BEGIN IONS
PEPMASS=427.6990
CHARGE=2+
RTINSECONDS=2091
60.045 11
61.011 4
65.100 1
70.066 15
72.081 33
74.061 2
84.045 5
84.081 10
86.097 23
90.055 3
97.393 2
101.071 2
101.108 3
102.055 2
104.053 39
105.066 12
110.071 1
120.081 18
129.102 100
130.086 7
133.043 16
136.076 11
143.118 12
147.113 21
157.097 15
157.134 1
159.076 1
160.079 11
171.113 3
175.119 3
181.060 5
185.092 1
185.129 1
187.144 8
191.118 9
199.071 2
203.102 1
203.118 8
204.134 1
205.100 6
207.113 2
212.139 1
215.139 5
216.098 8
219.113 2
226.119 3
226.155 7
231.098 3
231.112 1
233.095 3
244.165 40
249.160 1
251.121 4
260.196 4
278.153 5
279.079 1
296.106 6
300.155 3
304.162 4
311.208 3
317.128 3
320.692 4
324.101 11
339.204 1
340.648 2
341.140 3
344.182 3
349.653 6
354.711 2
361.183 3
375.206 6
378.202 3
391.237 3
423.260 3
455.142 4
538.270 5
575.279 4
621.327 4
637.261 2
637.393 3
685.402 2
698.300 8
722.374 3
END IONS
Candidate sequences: {"GVC(+57.02)YMPK": 0.95}
Modified residues: carbamidomethylation on C3
Precursor error: +1.0 ppm
Intensity explained: 59%
Source protein: Coronin (PLOB_00017723, A0ABN8NI01)
Location: 319-325
Measured neutral mass: 853.383 Da
Residues whose order the peaks leave open: G1-V2
Labelled peaks: [(70.07, "imm. P"), (72.08, "imm. V"), (84.08, "imm. K-NH3"), (101.11, "imm. K"), (104.05, "imm. M"), (129.10, "a2"), (130.09, "y1-NH3"), (133.04, "imm. C(cam)"), (136.08, "imm. Y"), (147.11, "y1"), (157.10, "b2"), (226.16, "y2-H2O"), (244.17, "y2"), (296.11, "internal C(+57.02)Y-CO"), (317.13, "b3"), (324.10, "internal C(+57.02)Y"), (341.14, "y5-NH3++"), (349.65, "y5++"), (375.21, "y3"), (455.14, "internal C(+57.02)YM"), (538.27, "y4"), (698.30, "y5")]

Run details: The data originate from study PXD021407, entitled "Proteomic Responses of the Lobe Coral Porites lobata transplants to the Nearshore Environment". Source organism: Porites lobata. Proteins were cut into peptides with trypsin. Setup: Q Exactive, HCD.